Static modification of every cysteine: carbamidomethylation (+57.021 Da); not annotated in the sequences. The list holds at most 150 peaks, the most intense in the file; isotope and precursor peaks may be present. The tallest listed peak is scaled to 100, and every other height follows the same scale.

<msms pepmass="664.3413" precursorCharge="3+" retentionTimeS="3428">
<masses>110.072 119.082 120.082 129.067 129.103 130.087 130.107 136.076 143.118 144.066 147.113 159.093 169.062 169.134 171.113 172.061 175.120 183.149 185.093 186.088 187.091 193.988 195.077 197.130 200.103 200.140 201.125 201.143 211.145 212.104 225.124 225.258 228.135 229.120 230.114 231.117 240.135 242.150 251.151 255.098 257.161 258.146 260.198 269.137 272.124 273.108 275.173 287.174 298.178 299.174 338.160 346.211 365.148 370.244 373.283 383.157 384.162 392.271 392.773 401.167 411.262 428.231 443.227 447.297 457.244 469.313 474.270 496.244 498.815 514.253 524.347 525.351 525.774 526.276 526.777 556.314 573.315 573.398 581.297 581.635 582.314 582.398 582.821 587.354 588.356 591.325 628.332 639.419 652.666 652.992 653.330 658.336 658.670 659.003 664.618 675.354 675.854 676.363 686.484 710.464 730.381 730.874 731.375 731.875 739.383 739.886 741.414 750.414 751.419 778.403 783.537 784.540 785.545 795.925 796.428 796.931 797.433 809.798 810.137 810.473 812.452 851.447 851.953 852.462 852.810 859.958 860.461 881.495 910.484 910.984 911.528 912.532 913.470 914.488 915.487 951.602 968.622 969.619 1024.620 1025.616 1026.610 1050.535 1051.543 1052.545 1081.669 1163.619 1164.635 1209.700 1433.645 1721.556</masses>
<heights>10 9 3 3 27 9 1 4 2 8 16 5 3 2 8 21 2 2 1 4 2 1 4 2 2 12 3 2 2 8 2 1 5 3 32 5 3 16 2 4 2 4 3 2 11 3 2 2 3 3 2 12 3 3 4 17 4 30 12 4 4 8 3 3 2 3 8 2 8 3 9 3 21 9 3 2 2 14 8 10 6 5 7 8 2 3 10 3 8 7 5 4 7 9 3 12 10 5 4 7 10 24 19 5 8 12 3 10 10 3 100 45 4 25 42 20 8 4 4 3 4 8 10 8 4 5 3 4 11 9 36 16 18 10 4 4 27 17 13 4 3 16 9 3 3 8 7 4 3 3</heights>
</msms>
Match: (ac)-ETQLQWLHYYLQAQK
Reliability: firm, 99%
PTMs: acetylation on the N-terminus
Formula: C93H135N23O26
Theoretical neutral mass: 1989.9949 Da
Mass error: +3.6 ppm
Matched intensity: 44%
From protein: Ethanolamine kinase 2 (ETNK2, Q9NVF9)
Stretches of unproven order: none
Annotation: 147.11 is y(1) | 275.17 is y(2) | 346.21 is y(3) | 474.27 is y(4) | 587.35 is y(5) | 750.41 is y(6) | 913.47 is y(7) | 457.24 is y(7) 2+ | 1050.54 is y(8) | 525.77 is y(8) 2+ | 1163.62 is y(9) | 582.31 is y(9) 2+ | 675.35 is y(10) 2+ | 739.38 is y(11) 2+ | 795.93 is y(12) 2+ | 859.96 is y(13) 2+ | 910.48 is y(14) 2+ | 172.06 is b(1) | 273.11 is b(2) | 401.17 is b(3) | 514.25 is b(4) | 129.10 is y(1)-H2O | 130.09 is y(1)-NH3 | 257.16 is y(2)-H2O | 258.15 is y(2)-NH3 | 730.87 is y(11)-NH3 2+ | 851.45 is y(13)-NH3 2+ | 255.10 is b(2)-H2O | 383.16 is b(3)-H2O | 496.24 is b(4)-H2O | 144.07 is a(1) | 658.34 is prec-H2O 3+ | 658.67 is prec-NH3 3+ | 428.23 is int. LQW | 110.07 is immonium H | 136.08 is immonium Y | 159.09 is immonium W | 130.11 is y(1)-H2O isotope | 384.16 is b(3)-H2O isotope | 526.28 is y(8) 2+ isotope | 526.78 is y(8) 2+ 2nd isotope | 582.82 is y(9) 2+ isotope | 588.36 is y(5) isotope | 659.00 is prec-NH3 3+ isotope | 675.85 is y(10) 2+ isotope | 731.38 is y(11)-NH3 2+ isotope | 731.88 is y(11)-NH3 2+ 2nd isotope | 739.89 is y(11) 2+ isotope | 751.42 is y(6) isotope | 796.43 is y(12) 2+ isotope | 796.93 is y(12) 2+ 2nd isotope | 797.43 is y(12) 2+ 3rd isotope | 851.95 is y(13)-NH3 2+ isotope | 860.46 is y(13) 2+ isotope | 910.98 is y(14) 2+ isotope | 1051.54 is y(8) isotope | 1052.55 is y(8) 2nd isotope

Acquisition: Source organism: Homo sapiens. Proteins were proteolysed with trypsin. The method of fragmentation was HCD.